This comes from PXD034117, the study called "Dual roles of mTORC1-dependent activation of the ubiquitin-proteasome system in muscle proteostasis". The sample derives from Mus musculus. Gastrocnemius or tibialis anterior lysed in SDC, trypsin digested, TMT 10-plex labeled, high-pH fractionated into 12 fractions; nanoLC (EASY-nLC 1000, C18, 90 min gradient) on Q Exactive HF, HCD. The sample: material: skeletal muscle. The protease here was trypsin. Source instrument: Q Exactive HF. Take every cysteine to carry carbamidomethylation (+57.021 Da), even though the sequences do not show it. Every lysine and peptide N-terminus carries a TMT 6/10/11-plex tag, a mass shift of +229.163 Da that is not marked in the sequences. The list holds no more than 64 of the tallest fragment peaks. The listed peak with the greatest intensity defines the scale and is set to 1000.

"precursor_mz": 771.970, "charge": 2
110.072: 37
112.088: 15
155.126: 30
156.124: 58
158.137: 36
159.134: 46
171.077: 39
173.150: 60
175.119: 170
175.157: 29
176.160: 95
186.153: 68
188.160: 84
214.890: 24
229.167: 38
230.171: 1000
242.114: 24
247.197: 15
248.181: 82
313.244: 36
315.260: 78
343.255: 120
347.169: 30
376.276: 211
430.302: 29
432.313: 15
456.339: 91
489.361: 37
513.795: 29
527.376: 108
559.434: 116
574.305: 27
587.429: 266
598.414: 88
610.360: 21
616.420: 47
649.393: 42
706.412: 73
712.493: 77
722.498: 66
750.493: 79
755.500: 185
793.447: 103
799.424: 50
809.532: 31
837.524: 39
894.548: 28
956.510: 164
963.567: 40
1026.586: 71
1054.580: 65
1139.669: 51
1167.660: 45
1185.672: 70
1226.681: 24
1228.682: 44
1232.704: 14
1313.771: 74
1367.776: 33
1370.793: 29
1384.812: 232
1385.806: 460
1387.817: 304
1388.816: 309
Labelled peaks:
y1+ +K	376.276
y2+ +L	489.361
y3+ +C	649.393
y4+ +G	706.412
y5+ +S	793.447
y6+ +Y	956.510
b1+ +K	587.429
b2+ +Y	750.493
b3+ +S	837.524
b4+ +G	894.548
b5+ +C	1054.580
b6+ +L	1167.660
a1+	559.434
a2+	722.498
a3+	809.532
a5+	1026.586
a6+	1139.669
intact tag	230.171
Putative peptide: KYSGCLK - 0.99
Modified residues: only the fixed ones | Explained intensity: 41% | Backbone bonds with an ion: 6 of 6 | Protein match: Laminin subunit alpha-2 (Lama2, Q60675) | Organism: Mus musculus | Measured neutral mass: 1541.925 Da